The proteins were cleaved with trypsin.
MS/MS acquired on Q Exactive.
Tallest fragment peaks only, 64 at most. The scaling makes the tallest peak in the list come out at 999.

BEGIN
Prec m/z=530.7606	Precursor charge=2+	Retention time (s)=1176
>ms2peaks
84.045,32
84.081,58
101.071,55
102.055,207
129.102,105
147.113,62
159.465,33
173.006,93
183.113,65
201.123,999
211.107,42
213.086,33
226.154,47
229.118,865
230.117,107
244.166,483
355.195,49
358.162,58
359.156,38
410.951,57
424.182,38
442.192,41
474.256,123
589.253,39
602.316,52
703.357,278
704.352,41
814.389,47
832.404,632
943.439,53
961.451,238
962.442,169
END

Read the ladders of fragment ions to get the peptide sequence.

The 2+ precursor at m/z 530.7606 corresponds to a neutral mass of 1059.507 Da.

y ladder from the C-terminus, baseline water + proton = 19.018:
y1 147.113: +128.095 = K
y2 244.166: +97.053 = P
y4 474.256: +230.090 = tentatively E + T, or M + V, order unknown
y5 602.316: +128.060 = Q
y6 703.357: +101.041 = T
y7 832.404: +129.047 = E
y8 961.451: +129.047 = E
From: last y ion; to: whole peptide (MH+); difference: 99.06 = V

The b-ion series, read from the N-terminus, with a start of 1.007 (one proton):
b2 229.118: +228.111 = tentatively D + L/I, or E + V, or M + P, order unknown
b3 358.162: +129.044 = E

Putting the steps together: VEETQ[gap 230.090]PK. This is not a full sequence.

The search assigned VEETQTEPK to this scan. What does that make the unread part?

230.090 Da is TE, whose residues add up to 230.090.
Whole peptide: calculated 1059.508 Da, measured 1059.507.

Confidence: 99%
Assigned peaks: 84.045 = E-18 immonium, 84.081 = K-17 immonium, 101.071 = Q immonium, 102.055 = E immonium, 129.102 = y1-18, 147.113 = y1, 201.123 = a2, 211.107 = b2-18, 226.154 = y2-18, 229.118 = b2, 244.166 = y2, 355.195 = y3-18, 358.162 = b3, 359.156 = internal ETQ, 474.256 = y4, 602.316 = y5, 703.357 = y6, 814.389 = y7-18, 832.404 = y7, 943.439 = y8-18, 961.451 = y8